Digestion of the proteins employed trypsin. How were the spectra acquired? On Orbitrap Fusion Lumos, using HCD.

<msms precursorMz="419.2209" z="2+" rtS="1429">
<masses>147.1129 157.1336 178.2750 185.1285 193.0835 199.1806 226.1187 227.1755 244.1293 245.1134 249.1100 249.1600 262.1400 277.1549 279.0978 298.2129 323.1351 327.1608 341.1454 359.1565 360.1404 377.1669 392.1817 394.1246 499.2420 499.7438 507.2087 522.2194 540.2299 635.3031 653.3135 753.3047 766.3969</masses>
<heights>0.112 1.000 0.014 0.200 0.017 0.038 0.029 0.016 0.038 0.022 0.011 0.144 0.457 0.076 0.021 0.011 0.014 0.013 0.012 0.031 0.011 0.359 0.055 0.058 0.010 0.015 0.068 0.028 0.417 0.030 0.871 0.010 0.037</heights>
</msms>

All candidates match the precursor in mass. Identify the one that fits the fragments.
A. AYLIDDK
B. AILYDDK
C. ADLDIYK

B: AILYDDK. b and y ion matches: 4 for A, 9 for B and 2 for C.

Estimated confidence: very high, 99%
Marked peaks:
147.1129	y_1
262.1400	y_2
377.1669	y_3
540.2299	y_4
653.3135	y_5
327.1608	y_5^2
766.3969	y_6
185.1285	b_2
298.2129	b_3
244.1293	y_2-H2O
245.1134	y_2-NH3
359.1565	y_3-H2O
360.1404	y_3-NH3
522.2194	y_4-H2O
635.3031	y_5-H2O
157.1336	a_2
199.1806	internal IL-CO
227.1755	internal IL
249.1600	internal LY-CO
277.1549	internal LY
279.0978	internal YD
392.1817	internal LYD
394.1246	internal YDD
507.2087	internal LYDD